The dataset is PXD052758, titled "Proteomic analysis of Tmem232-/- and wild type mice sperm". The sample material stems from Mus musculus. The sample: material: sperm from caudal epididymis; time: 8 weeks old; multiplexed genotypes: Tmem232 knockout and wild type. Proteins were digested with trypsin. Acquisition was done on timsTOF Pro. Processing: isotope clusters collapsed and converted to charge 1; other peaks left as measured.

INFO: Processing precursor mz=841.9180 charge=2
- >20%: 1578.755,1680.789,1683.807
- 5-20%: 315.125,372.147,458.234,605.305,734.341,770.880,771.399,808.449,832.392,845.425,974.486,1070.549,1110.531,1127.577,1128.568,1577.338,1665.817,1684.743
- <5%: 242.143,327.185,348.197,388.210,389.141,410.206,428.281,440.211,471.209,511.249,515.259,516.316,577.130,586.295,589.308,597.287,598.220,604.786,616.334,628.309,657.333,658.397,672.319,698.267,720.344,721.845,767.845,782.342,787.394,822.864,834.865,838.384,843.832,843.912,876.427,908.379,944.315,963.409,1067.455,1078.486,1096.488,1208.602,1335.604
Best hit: AAVGEQGPQEEAGQLAK
Reliability: 90%
Molecular formula: C70H115N21O27; Monoisotopic mass: 1681.8271 Da; Backbone bonds with an ion: 7 of 16; Protein match: Dynein regulatory complex subunit 3 (Drc3, Q9D5E4); Location: 20-36; Stretches of unproven order: V3-E5, P8-Q9, G13-K17
Assigned peaks:
1110.531: y11-NH3
1070.549: y10
770.880: y15++
1127.577: y11
845.425: y8
628.309: y12++
410.206: b5-H2O
1335.604: b14-NH3
516.316: y5
1096.488: b11
1078.486: b11-H2O